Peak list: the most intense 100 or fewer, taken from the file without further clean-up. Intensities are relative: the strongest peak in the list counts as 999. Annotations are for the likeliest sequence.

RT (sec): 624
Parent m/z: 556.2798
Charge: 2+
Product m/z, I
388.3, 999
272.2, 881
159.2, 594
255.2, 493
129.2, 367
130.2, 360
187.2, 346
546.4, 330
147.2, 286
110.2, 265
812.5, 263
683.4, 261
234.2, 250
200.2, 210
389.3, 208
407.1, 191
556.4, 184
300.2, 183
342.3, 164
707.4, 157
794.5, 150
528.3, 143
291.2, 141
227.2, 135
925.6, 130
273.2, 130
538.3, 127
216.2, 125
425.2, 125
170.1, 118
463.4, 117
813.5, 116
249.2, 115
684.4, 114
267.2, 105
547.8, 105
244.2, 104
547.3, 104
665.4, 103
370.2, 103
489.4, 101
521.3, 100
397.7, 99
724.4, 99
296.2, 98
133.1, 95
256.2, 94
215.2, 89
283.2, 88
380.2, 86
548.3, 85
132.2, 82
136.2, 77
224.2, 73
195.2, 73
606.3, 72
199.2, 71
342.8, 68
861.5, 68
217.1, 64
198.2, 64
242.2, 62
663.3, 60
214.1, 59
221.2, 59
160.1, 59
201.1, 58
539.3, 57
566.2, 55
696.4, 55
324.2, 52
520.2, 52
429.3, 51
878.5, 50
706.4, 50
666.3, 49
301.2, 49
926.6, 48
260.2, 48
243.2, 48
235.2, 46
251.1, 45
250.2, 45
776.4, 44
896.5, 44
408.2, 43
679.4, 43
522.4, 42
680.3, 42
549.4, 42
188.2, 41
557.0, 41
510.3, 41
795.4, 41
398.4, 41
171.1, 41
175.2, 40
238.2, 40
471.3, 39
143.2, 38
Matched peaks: 147.2: y1+, 234.2: y2+, 291.2: y3+, 388.3: y4+, 489.4: y5+, 546.4: y6+, 683.4: y7+, 342.3: y7++, 812.5: y8+, 925.6: y9+, 463.4: y9++, 300.2: b2+, 429.3: b3+, 724.4: b6+, 878.5: b8+, 129.2: y1-H2O+, 216.2: y2-H2O+, 370.2: y4-H2O+, 471.3: y5-H2O+, 528.3: y6-H2O+, 665.4: y7-H2O+, 794.5: y8-H2O+, 706.4: b6-H2O+, 272.2: a2+, 538.3: a4+, 696.4: a6+, 110.2: Imm-H, 389.3: y4+ M+1, 666.3: y7-H2O+ M+1, 684.4: y7+ M+1, 813.5: y8+ M+1, 926.6: y9+ M+1
Candidates:
  WLEHGTPGSK	99%
Mods: none
Formula: C50H74N14O15
Theoretical neutral mass: 1110.5458 Da
Error: -0.7 ppm
Matched intensity: 49%
Bond coverage: 9 of 9
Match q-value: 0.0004
Protein: Chitinase-like protein EN03 isoform X1 (LOC413324, A0A7M7IRR6)
Protein's organism: Apis mellifera
Observed mass: 1110.545 Da
Order not shown by the fragments: none

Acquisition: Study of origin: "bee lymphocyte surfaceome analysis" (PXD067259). Biological source: Apis mellifera. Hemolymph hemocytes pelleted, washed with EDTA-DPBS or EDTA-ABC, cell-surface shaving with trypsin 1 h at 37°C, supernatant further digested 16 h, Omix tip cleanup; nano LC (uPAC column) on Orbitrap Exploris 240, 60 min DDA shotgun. Conditions of this sample: material: hemocytes; extract: cell-surface tryptic shaving peptides. Proteolytic enzyme: trypsin. Recorded with HCD fragmentation (instrument: Orbitrap Exploris 240). Fragments were measured at unit resolution, so match them within 0.5 m/z.